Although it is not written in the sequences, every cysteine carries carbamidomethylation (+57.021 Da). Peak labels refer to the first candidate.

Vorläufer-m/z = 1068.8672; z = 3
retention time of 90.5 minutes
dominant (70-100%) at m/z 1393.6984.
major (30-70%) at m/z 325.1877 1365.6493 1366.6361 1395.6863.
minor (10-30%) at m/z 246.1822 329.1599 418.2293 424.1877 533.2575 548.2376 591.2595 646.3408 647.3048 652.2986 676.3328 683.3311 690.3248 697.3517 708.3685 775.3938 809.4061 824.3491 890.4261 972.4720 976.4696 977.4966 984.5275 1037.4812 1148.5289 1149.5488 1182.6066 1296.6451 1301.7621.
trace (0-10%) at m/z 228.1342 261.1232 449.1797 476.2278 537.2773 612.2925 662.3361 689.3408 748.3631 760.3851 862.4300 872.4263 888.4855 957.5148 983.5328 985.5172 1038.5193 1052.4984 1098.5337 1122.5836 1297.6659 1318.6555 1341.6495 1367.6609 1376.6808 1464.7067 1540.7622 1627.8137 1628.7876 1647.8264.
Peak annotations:
228.1342	int(NL)
246.1822	y2
261.1232	int(PY)
325.1877	int(PNL)
329.1599	b3
418.2293	y4
424.1877	int(PYY)
449.1797	int(WFD)
476.2278	b4
533.2575	y5
548.2376	int(PSFTD)
591.2595	b5
646.3408	y6
647.3048	int(PSFTDV)
652.2986	int(PYYID)
683.3311	b12++
690.3248	b6
697.3517	y12++
748.3631	int(PNLPYY)
809.4061	y7
862.4300	y15-NH3++
972.4720	y8
1052.4984	y9-NH3
1182.6066	y10
1296.6451	y11
1365.6493	b12
1376.6808	y12-NH3
1393.6984	y12
1464.7067	b13
1540.7622	y13
1627.8137	y14
1647.8264	b15-NH3
Candidate: AAWFDVKPSFTDVLSFPNLPYYIDGDVK
Reliability: confident, 99%
Other possibilities: none found
Modified residues: none
Molecular formula: C154H218N32O43
Backbone bonds with an ion: 17 of 27
Neutral mass: 3203.580 Da
Order taken from the database: A1-W3, K7-D12, L19-P20, G25-D26, V27-K28

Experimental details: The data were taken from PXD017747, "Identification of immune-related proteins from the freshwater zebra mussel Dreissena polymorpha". Species of origin: Dreissena polymorpha. The proteins had been digested by trypsin. Data were collected on Q Exactive HF.